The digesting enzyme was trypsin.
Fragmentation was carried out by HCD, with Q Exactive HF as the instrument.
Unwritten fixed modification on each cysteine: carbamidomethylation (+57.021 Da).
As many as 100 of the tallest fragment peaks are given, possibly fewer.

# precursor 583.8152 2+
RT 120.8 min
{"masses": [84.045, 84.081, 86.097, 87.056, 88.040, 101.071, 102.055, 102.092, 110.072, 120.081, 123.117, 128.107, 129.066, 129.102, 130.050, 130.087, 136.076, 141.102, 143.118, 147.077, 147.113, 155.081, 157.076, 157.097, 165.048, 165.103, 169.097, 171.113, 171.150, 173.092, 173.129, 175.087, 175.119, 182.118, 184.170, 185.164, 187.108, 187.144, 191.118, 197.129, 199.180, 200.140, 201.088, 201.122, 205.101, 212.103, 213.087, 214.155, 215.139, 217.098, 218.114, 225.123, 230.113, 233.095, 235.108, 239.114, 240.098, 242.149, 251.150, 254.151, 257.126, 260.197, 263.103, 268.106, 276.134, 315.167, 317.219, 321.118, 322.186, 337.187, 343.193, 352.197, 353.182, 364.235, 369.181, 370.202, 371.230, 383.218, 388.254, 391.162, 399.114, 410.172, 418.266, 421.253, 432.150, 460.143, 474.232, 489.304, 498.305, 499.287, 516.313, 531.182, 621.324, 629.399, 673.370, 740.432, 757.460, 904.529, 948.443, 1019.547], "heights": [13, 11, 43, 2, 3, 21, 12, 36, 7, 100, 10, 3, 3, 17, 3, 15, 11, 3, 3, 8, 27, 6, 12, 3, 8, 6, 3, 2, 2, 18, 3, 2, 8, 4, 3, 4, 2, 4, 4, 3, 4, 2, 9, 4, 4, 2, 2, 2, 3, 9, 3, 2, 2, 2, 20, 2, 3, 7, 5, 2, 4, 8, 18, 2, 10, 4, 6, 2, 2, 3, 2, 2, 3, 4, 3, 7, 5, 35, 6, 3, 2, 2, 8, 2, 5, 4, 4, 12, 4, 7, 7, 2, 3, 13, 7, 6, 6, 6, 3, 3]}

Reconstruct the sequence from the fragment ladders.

The precursor ion at m/z 583.8152 carries charge 2+, so its neutral mass is 1165.616 Da.

From a start of water plus a proton (19.018), the y ions read from the C-terminal end:
y1 147.113: +128.095 = K
y2 260.197: +113.084 = L/I
y3 388.254: +128.057 = Q
y4 516.313: +128.059 = Q
y5 629.399: +113.086 = L/I
y6 757.460: +128.061 = Q
y7 904.529: +147.069 = F
y8 1019.547: +115.018 = D
The gap from the last y ion to the whole peptide (MH+) is 147.08, which corresponds to F

Stepping through the b ions from the N-terminus, beginning from a proton (1.007):
b2 263.103: +262.096 = a gap, perhaps D + F, or M + M
b3 410.172: +147.069 = F

The match is FDFQIQQLK (calculated mass 1165.613 Da). Caveat: nothing in these steps tells L from I.

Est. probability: 0.99
Assignments: F immonium at 120.081, L/I immonium at 86.097, y1+ at 147.113, Q immonium at 101.071, a2+ at 235.108, b2+ at 263.103, y1-H2O+ at 129.102, y1-NH3+ at 130.087, y5+ at 629.399, Q-NH3 immonium at 84.045, K-NH3 immonium at 84.081, y2+ at 260.197, y4-NH3+ at 499.287, y4+ at 516.313, y7+ at 904.529, y6+ at 757.460, y6-NH3+ at 740.432, y3+ at 388.254, y3-NH3+ at 371.230, y4-H2O+ at 498.305, y8+ at 1019.547, internal DFQ at 391.162, D immonium at 88.040, b3+ at 410.172